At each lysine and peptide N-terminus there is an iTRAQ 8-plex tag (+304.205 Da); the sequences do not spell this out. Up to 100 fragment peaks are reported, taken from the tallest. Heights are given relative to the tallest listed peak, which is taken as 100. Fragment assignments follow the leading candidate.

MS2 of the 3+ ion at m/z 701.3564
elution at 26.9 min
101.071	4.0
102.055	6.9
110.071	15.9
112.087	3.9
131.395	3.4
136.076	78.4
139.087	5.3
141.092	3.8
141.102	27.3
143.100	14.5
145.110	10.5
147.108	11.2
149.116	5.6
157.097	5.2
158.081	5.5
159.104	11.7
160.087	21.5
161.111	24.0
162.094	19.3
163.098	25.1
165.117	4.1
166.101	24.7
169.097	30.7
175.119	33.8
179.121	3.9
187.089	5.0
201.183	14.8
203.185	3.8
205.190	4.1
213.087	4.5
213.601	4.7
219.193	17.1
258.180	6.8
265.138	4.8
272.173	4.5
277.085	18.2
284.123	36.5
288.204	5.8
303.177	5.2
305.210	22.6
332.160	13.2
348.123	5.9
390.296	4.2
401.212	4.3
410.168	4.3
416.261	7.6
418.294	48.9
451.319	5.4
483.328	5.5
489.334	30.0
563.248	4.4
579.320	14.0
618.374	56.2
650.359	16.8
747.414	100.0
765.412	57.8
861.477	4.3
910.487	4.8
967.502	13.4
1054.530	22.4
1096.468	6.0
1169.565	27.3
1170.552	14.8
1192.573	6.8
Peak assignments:
y1: 175.119
y3: 303.177
y4: 416.261
y5: 579.320
y6: 650.359
y7: 747.414
y8: 910.487
y9: 967.502
y10: 1054.530
y11: 1169.565
b1: 418.294
b2: 489.334
b3: 618.374
b4: 765.412
b9: 1192.573
a1: 390.296
int PA-CO: 141.102
int PA: 169.097
int EM[Oxidation]: 277.085
int PAD: 284.123
int YPA: 332.160
int AEM[Oxidation]: 348.123
imm(E): 102.055
imm(R-NH3): 112.087
imm(Y): 136.076
cleaved tag: 305.210
Match: LAEM[Oxidation]PADSGYPAYLGAR
Estimated confidence: firm, 99%
Could also be: none found
Mods: oxidation on M4; Formula: C86[13C]7H144N23[15N]O29S; Matched intensity: 67%; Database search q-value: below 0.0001; Order not shown by the fragments: P5-A6, G15-A16

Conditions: Sample source (organism): Acanthochromis polyacanthus. Conditions of this sample: material: whole brain; time: juvenile, 5 weeks old; extract: protein, tryptic peptides, SCX fractionated; mixed channels: control and elevated CO2 (short-term, long-term, inter-generational) for sensitive and tolerant parental phenotypes. Proteins were subjected to digestion with trypsin. Instrument used: Q Exactive HF.